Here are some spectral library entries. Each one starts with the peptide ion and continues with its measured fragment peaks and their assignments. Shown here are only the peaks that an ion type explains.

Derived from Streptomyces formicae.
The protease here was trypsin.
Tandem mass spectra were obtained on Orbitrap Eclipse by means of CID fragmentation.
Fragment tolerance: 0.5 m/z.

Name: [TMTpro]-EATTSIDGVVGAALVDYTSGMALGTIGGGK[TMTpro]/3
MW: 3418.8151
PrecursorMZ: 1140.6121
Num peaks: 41
451.36 4 y1
508.31 5 y2
565.38 15 y3
622.44 41 y4
623.38 12 y4 iso1
735.48 11 y5
736.42 5 y5 iso1
738.90 8 b13²⁺
836.61 15 y6
837.51 4 y6 iso1
845.43 9 b15²⁺
875.59 11 y7-H2O
893.55 40 y7
894.51 18 y7 iso1
907.57 4 b6
1006.62 13 y8
1007.65 8 y8 iso1
1059.68 4 y9-H2O
1077.68 13 y9
1078.63 9 y9 iso1
1106.34 100 b20²⁺
1172.43 8 b21²⁺
1178.64 18 b9
1179.58 10 b9 iso1
1208.09 15 b22²⁺
1208.61 11 y10
1264.62 16 b23²⁺
1277.71 24 b10
1278.71 16 b10 iso1
1334.72 10 b11 or y12-H2O
1352.80 4 y12
1390.75 18 b26-H2O²⁺
1405.76 13 b12
1406.73 12 b12 iso1
1428.69 13 b27²⁺
1476.76 17 b13
1477.80 12 b13 iso1
1589.85 7 b14
1590.81 6 b14 iso1
1688.92 19 b15
1689.94 20 b15 iso1
Confidence: very high, 99%

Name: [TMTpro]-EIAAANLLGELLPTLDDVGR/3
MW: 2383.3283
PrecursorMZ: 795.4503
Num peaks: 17
494.30 9 b7²⁺
550.87 19 b8²⁺
579.39 7 b9²⁺
643.90 30 b10²⁺
700.47 66 b11²⁺
756.98 64 b12²⁺
775.57 2 y7
872.50 100 y8
873.50 55 y8 iso1
985.57 24 y9
986.56 18 y9 iso1
1077.07 3 b18²⁺
1098.61 6 y10
1227.66 2 y11
1284.66 4 y12
1285.70 2 y12 iso1
1512.84 1 b12
Confidence: very high, 99%

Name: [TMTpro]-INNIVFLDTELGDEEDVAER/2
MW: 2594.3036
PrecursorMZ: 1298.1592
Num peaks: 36
418.26 12 b1
474.36 28 y4
475.27 10 y4 iso1
589.39 10 y5
646.38 38 b3
718.44 9 y6
731.46 15 a4
759.54 67 b4
760.45 33 b4 iso1
847.40 55 y7
858.55 93 b5
859.56 59 b5 iso1
1005.58 40 b6
1019.47 37 y9
1118.67 42 b7
1132.54 36 y10
1133.53 30 y10 iso1
1216.68 17 b8-NH3
1217.82 10 b8-NH3 iso1
1233.72 93 b8
1261.54 17 y11
1262.55 12 y11 iso1
1334.71 9 b9
1362.66 100 y12
1446.81 11 b10-NH3
1463.76 24 b10
1464.84 22 b10 iso1
1477.66 62 y13
1478.66 69 y13 iso1
1576.95 18 b11
1590.76 50 y14
1591.72 54 y14 iso1
1720.81 10 y15-NH3
1737.84 63 y15
1748.90 31 b13
1836.83 35 y16
Confidence: very high, 99%

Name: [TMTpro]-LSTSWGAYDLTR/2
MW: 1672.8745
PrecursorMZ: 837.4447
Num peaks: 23
389.30 51 y3
418.28 38 b1
504.25 9 y4
505.29 16 b2
588.44 8 b3-H2O
606.43 16 b3
667.29 11 y5
693.38 14 b4
795.40 21 y7
828.40 33 p-H2O²⁺
879.50 16 b5
936.50 11 b6
981.51 16 y8
1007.54 25 b7
1068.48 19 y9
1169.59 21 y10
1170.62 19 b8
1256.61 92 y11
1257.58 20 y11 iso1
1285.68 100 b9
1286.59 15 b9 iso1
1398.80 16 b10
1499.83 15 b11
Confidence: very high, 99%

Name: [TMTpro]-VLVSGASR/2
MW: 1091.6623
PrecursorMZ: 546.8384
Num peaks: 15
175.10 13 y1
245.16 7 y2-NH3
373.15 6 y4-NH3
376.27 13 a1
404.34 58 b1
477.29 19 y5
517.54 59 b2
537.85 100 p-H2O²⁺
576.34 18 y6
616.45 35 b3
689.39 77 y7
703.53 23 b4
760.53 13 b5
831.52 31 b6
918.63 33 b7
Confidence: very high, 99%